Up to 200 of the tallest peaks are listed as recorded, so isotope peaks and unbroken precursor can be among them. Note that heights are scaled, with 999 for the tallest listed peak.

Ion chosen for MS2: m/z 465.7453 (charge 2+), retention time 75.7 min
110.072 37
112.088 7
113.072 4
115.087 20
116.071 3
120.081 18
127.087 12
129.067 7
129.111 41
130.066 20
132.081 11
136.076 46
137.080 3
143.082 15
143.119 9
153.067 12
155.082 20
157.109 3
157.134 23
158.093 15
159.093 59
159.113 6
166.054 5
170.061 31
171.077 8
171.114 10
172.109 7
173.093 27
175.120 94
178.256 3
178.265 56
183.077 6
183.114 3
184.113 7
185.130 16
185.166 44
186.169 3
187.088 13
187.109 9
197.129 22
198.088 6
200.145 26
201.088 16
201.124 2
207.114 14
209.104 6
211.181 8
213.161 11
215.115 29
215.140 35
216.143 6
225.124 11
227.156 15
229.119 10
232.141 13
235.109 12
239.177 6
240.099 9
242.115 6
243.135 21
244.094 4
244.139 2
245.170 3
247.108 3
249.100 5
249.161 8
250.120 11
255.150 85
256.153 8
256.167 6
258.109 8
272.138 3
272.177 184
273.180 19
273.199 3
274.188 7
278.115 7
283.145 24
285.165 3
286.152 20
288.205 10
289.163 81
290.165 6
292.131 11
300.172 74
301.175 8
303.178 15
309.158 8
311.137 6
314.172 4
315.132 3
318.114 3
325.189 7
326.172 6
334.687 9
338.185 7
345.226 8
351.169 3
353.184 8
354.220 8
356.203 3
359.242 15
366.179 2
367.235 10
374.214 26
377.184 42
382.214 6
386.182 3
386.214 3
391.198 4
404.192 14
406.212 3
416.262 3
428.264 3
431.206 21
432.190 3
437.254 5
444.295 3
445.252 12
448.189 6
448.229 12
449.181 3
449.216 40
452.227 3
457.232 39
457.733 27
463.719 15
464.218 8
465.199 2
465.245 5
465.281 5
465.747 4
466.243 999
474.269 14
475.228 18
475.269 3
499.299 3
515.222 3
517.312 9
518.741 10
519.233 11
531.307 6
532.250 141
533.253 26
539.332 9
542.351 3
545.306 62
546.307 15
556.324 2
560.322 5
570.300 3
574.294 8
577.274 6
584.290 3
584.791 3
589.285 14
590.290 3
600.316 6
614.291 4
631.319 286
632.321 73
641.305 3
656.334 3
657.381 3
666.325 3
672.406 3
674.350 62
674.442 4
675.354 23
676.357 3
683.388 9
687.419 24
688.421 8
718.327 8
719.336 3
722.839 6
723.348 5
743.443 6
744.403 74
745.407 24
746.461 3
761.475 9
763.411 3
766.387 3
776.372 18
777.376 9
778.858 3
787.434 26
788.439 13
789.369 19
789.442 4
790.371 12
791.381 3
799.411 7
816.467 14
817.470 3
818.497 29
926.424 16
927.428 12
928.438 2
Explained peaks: 112.088 R-NH3 immonium | 129.067 GA internal | 157.109 y1-H2O | 158.093 y1-NH3 | 159.093 W immonium | 175.120 y1 | 185.166 LV-CO internal | 186.169 LV-CO internal isotope | 213.161 LV internal | 215.115 y2-NH3 | 232.141 y2 | 244.094 GAD internal | 272.138 y3-NH3 | 272.177 a2 | 273.180 a2 isotope | 289.163 y3 | 290.165 y3 isotope | 300.172 b2 | 301.175 b2 isotope | 386.182 y4-H2O | 404.192 y4 | 457.232 p-NH3²⁺ | 457.733 p-NH3²⁺ isotope | 465.747 p²⁺ | 475.228 y5 | 515.222 y6-NH3 | 532.250 y6 | 533.253 y6 isotope | 614.291 y7-NH3 | 631.319 y7 | 632.321 y7 isotope | 744.403 y8 | 745.407 y8 isotope
Best hit: WLVGADGGR
P(correct): 0.99
Modified residues: none | Mass error: +4.4 ppm | Explained intensity: 33% | Backbone bonds with an ion: 8 of 8 | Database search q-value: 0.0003 | Taxon: Rhizobium etli | Observed mass: 929.476 Da

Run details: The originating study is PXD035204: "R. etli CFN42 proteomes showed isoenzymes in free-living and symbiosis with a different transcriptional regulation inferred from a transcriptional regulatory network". The sample originates from Rhizobium etli CFN 42. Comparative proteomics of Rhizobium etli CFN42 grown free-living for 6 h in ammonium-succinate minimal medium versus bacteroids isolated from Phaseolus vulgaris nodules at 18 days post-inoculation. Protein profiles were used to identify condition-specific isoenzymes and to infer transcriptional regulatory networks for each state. Sample conditions: strain: CFN42; material: bacteroids from root nodules; setting: symbiosis with Phaseolus vulgaris; time: 18 days post-inoculation. enzyme=trypsin. Instrument = LTQ; fragmentation = HCD.